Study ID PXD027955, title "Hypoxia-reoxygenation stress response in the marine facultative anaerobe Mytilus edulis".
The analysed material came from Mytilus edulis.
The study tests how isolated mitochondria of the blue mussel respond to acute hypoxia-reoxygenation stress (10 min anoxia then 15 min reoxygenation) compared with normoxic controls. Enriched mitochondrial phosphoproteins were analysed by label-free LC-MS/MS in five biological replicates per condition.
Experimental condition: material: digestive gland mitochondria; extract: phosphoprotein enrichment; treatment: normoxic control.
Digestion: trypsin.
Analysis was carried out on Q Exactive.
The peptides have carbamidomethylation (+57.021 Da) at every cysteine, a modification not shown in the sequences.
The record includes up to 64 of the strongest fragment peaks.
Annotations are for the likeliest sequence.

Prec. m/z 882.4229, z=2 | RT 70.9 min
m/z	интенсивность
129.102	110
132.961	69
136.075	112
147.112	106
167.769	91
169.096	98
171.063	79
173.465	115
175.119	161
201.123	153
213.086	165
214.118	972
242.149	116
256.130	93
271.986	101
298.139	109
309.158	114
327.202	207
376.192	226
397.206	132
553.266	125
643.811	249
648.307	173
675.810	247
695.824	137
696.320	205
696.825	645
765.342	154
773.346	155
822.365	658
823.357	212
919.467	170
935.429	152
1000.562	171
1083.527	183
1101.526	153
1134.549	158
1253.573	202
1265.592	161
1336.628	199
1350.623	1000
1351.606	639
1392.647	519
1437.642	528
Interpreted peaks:
* 147.11 = y1 +K
* 553.27 = y4 +QYD
* 765.34 = y6 +PD
* 822.37 = y7 +G
* 935.43 = y8 +L
* 1253.57 = y12
* 1350.62 = y13 +P
* 675.81 = y13^2+
* 1437.64 = y14 +S
* 214.12 = b2 +VN
* 327.20 = b3 +I
* 129.10 = y1-H2O
* 397.21 = b4-NH3
* 201.12 = internal-IS
* 213.09 = internal-PD
* 136.08 = Imm-Y
What it could be:
* VNISPSSSGLGPDQYDK	0.99
Molecular formula: C75H118N20O29
Monoisotopic mass: 1762.8374 Da
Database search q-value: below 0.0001
From protein: Mitogen-activated protein kinase kinase kinase kinase (MEDL_49425, A0A8S3TZE4)
Position in protein: 336-352
Species: Mytilus edulis
Neutral mass: 1762.831 Da
Stretches of unproven order: V1-N2, S6-G9, P12-D13, Q14-D16